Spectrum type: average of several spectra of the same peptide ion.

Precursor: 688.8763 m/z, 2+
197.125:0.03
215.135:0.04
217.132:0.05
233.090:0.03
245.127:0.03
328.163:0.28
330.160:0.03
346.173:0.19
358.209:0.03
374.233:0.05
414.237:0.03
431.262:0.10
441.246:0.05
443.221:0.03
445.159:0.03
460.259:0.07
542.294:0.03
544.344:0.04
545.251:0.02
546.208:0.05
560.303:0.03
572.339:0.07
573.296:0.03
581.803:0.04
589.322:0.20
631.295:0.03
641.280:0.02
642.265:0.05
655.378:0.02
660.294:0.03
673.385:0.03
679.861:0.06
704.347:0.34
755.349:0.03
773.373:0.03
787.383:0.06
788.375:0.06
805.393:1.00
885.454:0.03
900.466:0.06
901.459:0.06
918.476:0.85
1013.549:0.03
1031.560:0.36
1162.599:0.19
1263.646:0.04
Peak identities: {"374.233": "y3", "589.322": "y5", "704.347": "y6", "805.393": "y7", "918.476": "y8", "1031.560": "y9", "1162.599": "y10", "581.803": "y10++", "1263.646": "y11", "215.135": "b2", "346.173": "b3", "572.339": "b5", "673.385": "b6", "787.383": "y7-H2O", "900.466": "y8-H2O", "1013.549": "y9-H2O", "197.125": "b2-H2O", "328.163": "b3-H2O", "441.246": "b4-H2O", "655.378": "b6-H2O", "544.344": "a5", "679.861": "p-H2O++", "217.132": "int ML-CO", "233.090": "int TM", "245.127": "int ML", "330.160": "int LTD", "358.209": "int MLL", "443.221": "int SQNI", "445.159": "int DSQN", "788.375": "y7-H2O M+1", "901.459": "y8-H2O M+1"}
Peptide: LTMLLTDSQNIK 0.99
Calculated monoisotopic mass: 1375.7381 Da | Explained intensity: 88% | Bonds covered: 8 of 11

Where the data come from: Derived from Zea mays. Fragment ions were generated by CID.